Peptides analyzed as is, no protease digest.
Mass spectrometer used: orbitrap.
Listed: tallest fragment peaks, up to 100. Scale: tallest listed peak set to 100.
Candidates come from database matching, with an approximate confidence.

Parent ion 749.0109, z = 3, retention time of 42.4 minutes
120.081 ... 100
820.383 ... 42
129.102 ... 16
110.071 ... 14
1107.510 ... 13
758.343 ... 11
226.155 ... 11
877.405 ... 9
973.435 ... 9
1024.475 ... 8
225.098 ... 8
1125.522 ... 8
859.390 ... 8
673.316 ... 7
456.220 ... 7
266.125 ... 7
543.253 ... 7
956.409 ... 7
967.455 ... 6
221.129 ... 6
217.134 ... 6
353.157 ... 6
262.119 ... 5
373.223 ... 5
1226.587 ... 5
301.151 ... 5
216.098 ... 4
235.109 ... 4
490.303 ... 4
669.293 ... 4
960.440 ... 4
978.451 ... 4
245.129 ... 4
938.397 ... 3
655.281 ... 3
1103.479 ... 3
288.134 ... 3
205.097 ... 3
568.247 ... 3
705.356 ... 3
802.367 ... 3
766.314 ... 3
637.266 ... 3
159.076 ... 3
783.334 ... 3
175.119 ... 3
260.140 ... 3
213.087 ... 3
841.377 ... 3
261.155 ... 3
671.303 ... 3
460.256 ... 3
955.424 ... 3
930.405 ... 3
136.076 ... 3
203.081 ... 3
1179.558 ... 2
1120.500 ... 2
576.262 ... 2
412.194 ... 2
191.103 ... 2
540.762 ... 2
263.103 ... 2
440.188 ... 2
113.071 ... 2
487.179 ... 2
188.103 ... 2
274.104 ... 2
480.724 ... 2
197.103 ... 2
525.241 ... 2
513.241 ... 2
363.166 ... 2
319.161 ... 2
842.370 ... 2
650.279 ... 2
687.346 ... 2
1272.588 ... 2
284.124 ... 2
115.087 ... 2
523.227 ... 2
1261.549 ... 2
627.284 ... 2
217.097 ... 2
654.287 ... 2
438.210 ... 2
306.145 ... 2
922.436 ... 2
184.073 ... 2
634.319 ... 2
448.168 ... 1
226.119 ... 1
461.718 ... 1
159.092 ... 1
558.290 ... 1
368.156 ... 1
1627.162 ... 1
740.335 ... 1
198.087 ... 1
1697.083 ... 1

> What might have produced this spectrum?
FPKSSSADFGTFNTSQSHQTA
Estimated probability: 99%
Also possible: none in contention

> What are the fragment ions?
110.07: Imm-H, 120.08: Imm-F, 159.08: internal SA, 188.10: internal NT-CO, 191.10: y2, 197.10: internal SH-CO, 198.09: internal NT-H2O, 205.10: internal FG, 216.10: internal NT, 217.13: a2, 225.10: internal SH, 226.16: internal PK, 235.11: internal DF-CO, 245.13: b2, 262.12: internal FN, 263.10: internal DF, 266.13: internal HQ, 274.10: internal SAD, 288.13: internal FGT-H2O, 301.15: y3-H2O, 306.15: internal FGT, 319.16: y3, 353.16: internal QSH, 363.17: internal TFN, 373.22: b3, 438.21: y4-H2O, 440.19: internal SQSH, 456.22: y4, 460.26: b4, 525.24: y5-H2O, 543.25: y5, 558.29: internal PKSSSA, 634.32: b6, 654.29: y6-NH3, 687.35: b7-H2O, 705.36: b7, 740.34: y7-H2O, 758.34: y7, 802.37: b8-H2O, 820.38: b8, 841.38: y8-H2O, 842.37: y8-NH3, 859.39: y8, 955.42: y9-H2O, 956.41: y9-NH3, 967.46: b9, 973.44: y9, 1024.48: b10, 1103.48: y10-NH3, 1107.51: b11-H2O, 1120.50: y10, 1125.52: b11, 1261.55: y12-NH3, 1272.59: b12

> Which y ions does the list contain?
y2, y3, y4, y5, y7, y8, y9 and y10.

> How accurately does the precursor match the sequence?
We calculate m/z 749.0101, so the error is +1.1 ppm.

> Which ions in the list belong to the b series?
b2, b3, b4, b6, b7, b8, b9, b10, b11 and b12.